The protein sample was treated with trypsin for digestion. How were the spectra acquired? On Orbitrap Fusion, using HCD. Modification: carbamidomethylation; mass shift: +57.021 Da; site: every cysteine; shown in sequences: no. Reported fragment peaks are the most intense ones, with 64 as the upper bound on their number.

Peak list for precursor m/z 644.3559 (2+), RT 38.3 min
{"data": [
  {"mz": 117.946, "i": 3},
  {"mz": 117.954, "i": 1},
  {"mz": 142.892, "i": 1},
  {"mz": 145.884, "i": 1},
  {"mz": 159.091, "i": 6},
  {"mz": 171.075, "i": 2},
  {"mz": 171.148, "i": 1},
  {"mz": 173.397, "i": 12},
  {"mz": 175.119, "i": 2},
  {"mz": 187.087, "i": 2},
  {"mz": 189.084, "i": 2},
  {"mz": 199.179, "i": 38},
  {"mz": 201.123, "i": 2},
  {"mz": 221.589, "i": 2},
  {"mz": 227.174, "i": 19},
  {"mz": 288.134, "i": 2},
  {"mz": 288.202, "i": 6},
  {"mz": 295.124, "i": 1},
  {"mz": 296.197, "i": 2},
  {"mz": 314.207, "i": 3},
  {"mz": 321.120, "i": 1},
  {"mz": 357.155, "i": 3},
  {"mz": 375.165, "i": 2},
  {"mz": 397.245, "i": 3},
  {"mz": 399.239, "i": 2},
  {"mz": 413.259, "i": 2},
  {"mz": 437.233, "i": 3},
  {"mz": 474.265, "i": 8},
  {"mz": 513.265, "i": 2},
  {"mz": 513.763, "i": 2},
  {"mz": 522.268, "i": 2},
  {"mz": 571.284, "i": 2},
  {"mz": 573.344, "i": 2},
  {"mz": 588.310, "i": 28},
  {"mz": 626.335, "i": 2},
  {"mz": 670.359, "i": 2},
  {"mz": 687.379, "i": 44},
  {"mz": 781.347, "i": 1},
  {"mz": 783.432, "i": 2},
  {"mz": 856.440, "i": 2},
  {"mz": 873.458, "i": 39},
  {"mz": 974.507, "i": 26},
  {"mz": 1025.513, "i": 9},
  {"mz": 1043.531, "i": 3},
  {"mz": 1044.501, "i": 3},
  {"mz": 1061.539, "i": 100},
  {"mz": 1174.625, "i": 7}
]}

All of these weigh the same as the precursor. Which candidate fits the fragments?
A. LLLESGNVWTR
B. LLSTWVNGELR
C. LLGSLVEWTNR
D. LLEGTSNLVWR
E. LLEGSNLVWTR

B
Tally of matched b and y ions: 4 for A, 12 for B, 4 for C, 5 for D and 4 for E.

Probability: 99%
Interpreted peaks:
1061.539  y9
687.379  y6
873.458  y7
199.179  a2
588.310  y5
974.507  y8
227.174  b2
474.265  y4
1174.625  y10
288.202  y2
159.091  imm(W)
1044.501  y9-NH3
357.155  int STW-H2O
314.207  b3
437.233  y7^2
397.245  b4-H2O
1043.531  y9-H2O
175.119  y1
296.197  b3-H2O
288.134  int TW
856.440  y7-NH3
670.359  y6-NH3
571.284  y5-NH3
201.123  int LS
522.268  y9-H2O^2
375.165  int STW
399.239  y3-H2O